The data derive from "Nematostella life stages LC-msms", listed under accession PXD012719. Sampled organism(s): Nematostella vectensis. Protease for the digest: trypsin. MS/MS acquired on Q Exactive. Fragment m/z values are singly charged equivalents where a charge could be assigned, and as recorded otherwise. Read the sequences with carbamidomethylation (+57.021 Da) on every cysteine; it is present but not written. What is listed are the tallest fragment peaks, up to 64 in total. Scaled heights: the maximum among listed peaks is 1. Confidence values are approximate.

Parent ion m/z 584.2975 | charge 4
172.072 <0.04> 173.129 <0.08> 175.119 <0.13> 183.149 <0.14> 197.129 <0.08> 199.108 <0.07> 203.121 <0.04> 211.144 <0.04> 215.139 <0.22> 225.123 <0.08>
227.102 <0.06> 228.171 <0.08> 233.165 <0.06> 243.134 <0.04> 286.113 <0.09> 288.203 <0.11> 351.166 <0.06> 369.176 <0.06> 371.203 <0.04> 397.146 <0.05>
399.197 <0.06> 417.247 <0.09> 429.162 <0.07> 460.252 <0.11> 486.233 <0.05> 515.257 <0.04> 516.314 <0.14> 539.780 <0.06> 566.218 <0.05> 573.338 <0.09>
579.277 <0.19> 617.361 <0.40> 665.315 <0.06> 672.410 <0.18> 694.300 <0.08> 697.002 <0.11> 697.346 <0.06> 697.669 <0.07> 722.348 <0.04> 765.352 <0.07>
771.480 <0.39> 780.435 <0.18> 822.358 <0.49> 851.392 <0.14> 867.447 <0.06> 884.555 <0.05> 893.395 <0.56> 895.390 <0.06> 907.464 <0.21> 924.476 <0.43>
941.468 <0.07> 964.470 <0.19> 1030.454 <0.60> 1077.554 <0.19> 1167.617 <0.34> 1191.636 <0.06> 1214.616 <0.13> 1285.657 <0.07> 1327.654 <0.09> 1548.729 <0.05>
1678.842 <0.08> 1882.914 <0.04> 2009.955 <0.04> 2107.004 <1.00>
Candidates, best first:
- KVPESDHTIALIHAGADMCLR | firm
PTMs: only the fixed ones
Theoretical neutral mass: 2333.1620 Da
Matched intensity: 46%
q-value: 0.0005
Source protein: Orn/DAP/Arg decarboxylase 2 N-terminal domain-containing protein (NEMVEDRAFT_v1g237274, A7SHW6)
Protein positions: 309-329
Residues the ladder does not order: K1-V2, E4-D6, H7-I9, G15-A16, M18-C19
Fragment annotation:
175.119: y1
197.129: internal VP
199.108: internal PE-CO
211.144: b2-NH3
215.139: internal TI
227.102: internal PE
228.171: b2
288.203: y2
429.162: internal PESD
539.780: b10++
566.218: internal PESDH
579.277: y4
694.300: y5
822.358: y7
893.395: y8
1030.454: y9
1191.636: b11
1327.654: y12
1678.842: y15
2009.955: y18
2107.004: y19